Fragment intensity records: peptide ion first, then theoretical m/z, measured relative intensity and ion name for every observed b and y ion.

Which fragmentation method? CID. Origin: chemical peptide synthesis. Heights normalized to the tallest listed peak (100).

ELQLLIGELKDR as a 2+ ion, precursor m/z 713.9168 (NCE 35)
243.134 4 b_2
290.146 8 y_2
359.198 1 y_6^2
371.193 16 b_3
415.740 1 y_7^2
418.241 8 y_3
472.282 3 y_8^2
484.277 16 b_4
528.824 6 y_9^2
531.325 33 y_4
569.348 8 b_10^2
592.854 19 y_10^2
597.361 27 b_5
626.861 1 b_11^2
649.396 12 y_11^2
660.367 16 y_5
717.389 10 y_6
767.466 4 b_7
830.473 100 y_7
896.509 6 b_8
943.557 49 y_8
1009.593 4 b_9
1056.641 25 y_9
1137.688 1 b_10
1184.700 5 y_10
1252.715 18 b_11
1297.784 1 y_11

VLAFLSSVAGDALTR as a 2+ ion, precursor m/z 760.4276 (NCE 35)
213.160 1 b_2
276.167 7 y_2
284.197 2 b_3
352.190 1 y_7^2
389.251 7 y_3
431.265 7 b_4
445.241 5 y_9^2
460.288 11 y_4
544.349 13 b_5
545.299 4 y_11^2
575.315 18 y_5
618.833 4 y_12^2
631.381 8 b_6
632.336 91 y_6
654.351 4 y_13^2
703.373 100 y_7
710.893 2 y_14^2
718.413 7 b_7
802.442 22 y_8
817.482 23 b_8
888.519 27 b_9
889.474 35 y_9
945.540 6 b_10
976.506 46 y_10
1060.567 6 b_11
1089.590 16 y_11
1131.604 6 b_12
1236.658 6 y_12
1244.688 9 b_13
1307.695 4 y_13
1345.736 3 b_14
1420.779 1 y_14

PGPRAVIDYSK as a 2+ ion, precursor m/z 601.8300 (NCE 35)
234.145 9 y_2
240.140 1 b_5^2
252.134 1 b_3
289.674 1 b_6^2
313.163 1 y_5^2
346.216 1 b_7^2
397.208 51 y_3
398.216 8 y_7^2
403.730 10 b_8^2
408.235 2 b_4
476.267 2 y_8^2
479.272 2 b_5
485.261 5 b_9^2
512.235 8 y_4
524.793 3 y_9^2
528.777 6 b_10^2
553.304 6 y_10^2
578.341 11 b_6
625.319 3 y_5
691.425 14 b_7
724.388 2 y_6
795.425 3 y_7
806.452 100 b_8
951.526 1 y_8
969.515 24 b_9
1048.579 1 y_9
1056.547 15 b_10
1105.600 1 y_10

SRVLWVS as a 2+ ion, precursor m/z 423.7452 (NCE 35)
205.118 8 y_2
244.140 2 b_2
321.690 1 b_5^2
343.209 1 b_3
371.224 100 b_6^2
380.229 1 y_6^2
391.198 12 y_3
456.293 16 b_4
504.282 1 y_4
603.350 2 y_5
642.372 17 b_5
741.441 48 b_6
759.451 1 y_6

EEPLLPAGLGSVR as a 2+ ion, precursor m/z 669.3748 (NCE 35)
259.092 2 b_2
274.187 1 y_2
356.145 1 b_3
361.219 1 y_3
378.722 1 y_8^2
418.241 5 y_4
435.264 3 y_9^2
469.229 2 b_4
531.325 1 y_5
540.332 71 y_11^2
582.313 31 b_5
588.346 2 y_6
604.854 1 y_12^2
659.383 1 y_7
679.366 1 b_6
750.403 1 b_7
756.436 100 y_8
807.425 1 b_8
869.520 8 y_9
920.509 2 b_9
977.530 1 b_10
982.604 1 y_10
1064.562 1 b_11
1079.657 7 y_11
1163.631 1 b_12

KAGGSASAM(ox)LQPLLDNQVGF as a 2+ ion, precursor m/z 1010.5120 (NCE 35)
314.182 1 b_4
322.176 1 y_3
401.214 2 b_5
450.235 3 y_4
472.251 8 b_6
558.279 1 b_12^2
559.283 6 b_7
564.278 11 y_5
630.321 11 b_8
671.363 3 b_14^2
679.305 10 y_6
728.877 1 b_15^2
777.356 17 b_9
785.898 7 b_16^2
792.389 22 y_7
849.928 55 b_17^2
890.440 87 b_10
899.462 100 b_18^2
905.473 5 y_8
927.973 23 b_19^2
1002.525 39 y_9
1018.499 89 b_11
1115.551 3 b_12
1130.584 19 y_10
1228.635 35 b_13
1243.668 8 y_11
1341.719 46 b_14
1390.703 7 y_12
1456.746 16 b_15
1461.741 4 y_13
1548.773 4 y_14
1570.789 6 b_16
1619.810 2 y_15
1698.848 2 b_17
1706.842 1 y_16
1763.863 1 y_17
1797.916 1 b_18
1820.885 2 y_18
1854.938 1 b_19
1891.922 1 y_19